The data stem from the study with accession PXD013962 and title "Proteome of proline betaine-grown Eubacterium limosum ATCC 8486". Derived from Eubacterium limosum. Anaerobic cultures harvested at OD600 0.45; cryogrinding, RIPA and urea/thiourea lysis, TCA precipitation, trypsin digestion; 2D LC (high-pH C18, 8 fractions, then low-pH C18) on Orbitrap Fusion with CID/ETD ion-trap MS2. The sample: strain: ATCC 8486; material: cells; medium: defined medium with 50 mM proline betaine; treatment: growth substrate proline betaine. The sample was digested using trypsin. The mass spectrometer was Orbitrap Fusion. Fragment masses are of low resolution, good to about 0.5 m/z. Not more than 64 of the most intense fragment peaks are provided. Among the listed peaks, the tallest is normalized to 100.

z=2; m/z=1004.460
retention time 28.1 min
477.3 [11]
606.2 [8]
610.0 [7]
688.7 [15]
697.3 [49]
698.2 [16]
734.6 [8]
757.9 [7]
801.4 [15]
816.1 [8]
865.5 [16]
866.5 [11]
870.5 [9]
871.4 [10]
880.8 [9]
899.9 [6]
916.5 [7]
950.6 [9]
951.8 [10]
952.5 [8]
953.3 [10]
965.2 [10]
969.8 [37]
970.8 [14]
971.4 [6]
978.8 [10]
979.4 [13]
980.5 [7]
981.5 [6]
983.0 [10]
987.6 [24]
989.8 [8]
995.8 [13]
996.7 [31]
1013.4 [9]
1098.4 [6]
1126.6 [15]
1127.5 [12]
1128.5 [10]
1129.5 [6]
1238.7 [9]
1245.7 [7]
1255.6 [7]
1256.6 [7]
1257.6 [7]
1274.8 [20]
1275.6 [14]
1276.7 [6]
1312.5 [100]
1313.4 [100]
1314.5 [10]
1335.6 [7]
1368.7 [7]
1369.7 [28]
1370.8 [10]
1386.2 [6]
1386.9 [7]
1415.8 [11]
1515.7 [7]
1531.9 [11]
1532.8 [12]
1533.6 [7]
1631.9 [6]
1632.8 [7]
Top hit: FTEVYNQNFMQQTTEK
Posterior probability: 0.99
Alternative assignments: none
Formula: C88H130N22O30S
Theoretical neutral mass: 2006.9044 Da
Matched intensity: 24%
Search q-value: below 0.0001
Organism: Eubacterium limosum
Identified fragments:
mz,ion
606.2,y5
734.6,y6
1368.7,y11
1531.9,y12
816.1,y13²⁺
880.8,y14²⁺
477.3,b4
996.7,b8
1274.8,b10
1631.9,b13
979.4,b8-NH3
1256.6,b10-H2O
1257.6,b10-NH3
865.5,y7 or b7-NH3
1126.6,y9 or b9-NH3
995.8,precursor-H2O²⁺
980.5,b8-NH3 isotope
1532.8,y12 isotope
1632.8,b13 isotope